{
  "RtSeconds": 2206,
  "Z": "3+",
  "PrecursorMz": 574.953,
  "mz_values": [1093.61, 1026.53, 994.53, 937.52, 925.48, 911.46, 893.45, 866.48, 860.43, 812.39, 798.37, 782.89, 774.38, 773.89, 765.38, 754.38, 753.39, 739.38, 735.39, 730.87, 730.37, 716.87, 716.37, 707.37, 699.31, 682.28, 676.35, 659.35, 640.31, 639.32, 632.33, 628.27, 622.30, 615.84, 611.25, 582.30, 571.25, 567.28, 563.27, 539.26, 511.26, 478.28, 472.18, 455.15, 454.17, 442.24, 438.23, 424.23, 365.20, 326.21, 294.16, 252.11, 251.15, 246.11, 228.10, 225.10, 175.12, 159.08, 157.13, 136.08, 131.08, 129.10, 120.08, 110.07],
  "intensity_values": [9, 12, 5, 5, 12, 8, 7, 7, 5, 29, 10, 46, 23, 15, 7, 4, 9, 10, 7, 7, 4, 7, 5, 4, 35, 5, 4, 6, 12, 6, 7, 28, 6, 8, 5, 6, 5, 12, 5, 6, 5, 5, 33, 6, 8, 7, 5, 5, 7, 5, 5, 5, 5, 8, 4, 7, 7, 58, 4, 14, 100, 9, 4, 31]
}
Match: SASSLNHTILAGVHSND
Estimated confidence: 99%
Mods: none; Chemical formula: C71H115N23O27; Theoretical neutral mass: 1721.8333 Da; From protein: Lysophosphatidic acid receptor 1 (LPAR1, Q92633); Residues: 344-360; Taxon: Homo sapiens
Peak annotations: 131.08 (a2+); 159.08 (b2+); 782.89 (y15++); 699.31 (y7+); 472.18 (y4+); 110.07 (immonium H); 812.39 (y8+); 628.27 (y6+); 774.38 (y15-NH3++); 773.89 (y15-H2O++); 1026.53 (y10+); 925.48 (y9+); 739.38 (y14++); 798.37 (b8+); 911.46 (b9+); 454.17 (y4-H2O+); 246.11 (b3+); 730.87 (y14-NH3++); 893.45 (b9-H2O+); 365.20 (int. LNH); 225.10 (int. HS); 582.30 (y11++); 639.32 (y12++); 455.15 (y4-NH3+); 294.16 (int. GVH); 252.11 (int. NH); 682.28 (y7-NH3+); 571.25 (y5+); 730.37 (y14-H2O++); 228.10 (b3-H2O+)

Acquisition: Biological source: Homo sapiens. Fragmentation = HCD.